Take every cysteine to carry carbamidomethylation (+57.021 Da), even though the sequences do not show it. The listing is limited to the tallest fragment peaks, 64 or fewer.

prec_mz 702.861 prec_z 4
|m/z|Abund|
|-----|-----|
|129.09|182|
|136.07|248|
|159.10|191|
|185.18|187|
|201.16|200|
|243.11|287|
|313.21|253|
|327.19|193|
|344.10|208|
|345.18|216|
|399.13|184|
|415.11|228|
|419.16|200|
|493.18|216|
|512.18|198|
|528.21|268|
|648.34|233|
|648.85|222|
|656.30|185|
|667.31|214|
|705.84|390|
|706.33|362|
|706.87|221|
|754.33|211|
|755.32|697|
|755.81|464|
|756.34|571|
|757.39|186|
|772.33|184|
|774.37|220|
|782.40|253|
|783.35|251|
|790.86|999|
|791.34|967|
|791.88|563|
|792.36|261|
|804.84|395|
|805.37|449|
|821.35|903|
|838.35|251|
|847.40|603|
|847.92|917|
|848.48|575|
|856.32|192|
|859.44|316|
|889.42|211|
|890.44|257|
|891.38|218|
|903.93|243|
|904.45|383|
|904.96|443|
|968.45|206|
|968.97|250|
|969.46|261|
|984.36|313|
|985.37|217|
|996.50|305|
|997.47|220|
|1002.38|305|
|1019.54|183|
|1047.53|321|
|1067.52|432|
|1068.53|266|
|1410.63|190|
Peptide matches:
1) QTDLENATEIIAVDEVAHRPLMQSK (very strong, 99%)
PTMs: none; Theoretical neutral mass: 2807.4124 Da; Backbone bonds with an ion: 12 of 24; Protein: Protein tyrosine phosphatase (Tery_3848, Q10XY4); Position in protein: 80-104; Organism: Trichodesmium erythraeum; Neutral mass: 2807.415 Da; Stretches of unproven order: Q1-A7, E15-V16, R19-L21, M22-K25
Peak assignments:
129.09 y1-H2O+
327.19 b3-H2O+
344.10 y3-H2O+
345.18 b3+ or y3-NH3+
493.18 y4+
648.34 y11++
705.84 y12++
754.33 b7-H2O+
755.32 y13++
772.33 b7+
790.86 y14++
847.92 y15++
856.32 b8-NH3+
859.44 y7+
904.45 y16++
968.97 y17++
984.36 b9-H2O+
985.37 b9-H2O+ 13C
996.50 y8+
997.47 y8+ 13C
1002.38 b9+
1019.54 y18++
1067.52 y9+
1068.53 y9+ 13C
1410.63 y12+

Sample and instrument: Organism: Trichodesmium erythraeum IMS101. Experimental condition: strain: IMS101. The protease used was trypsin. Analysis was carried out on Orbitrap Fusion. Fragment m/z values are accurate only to about 0.5.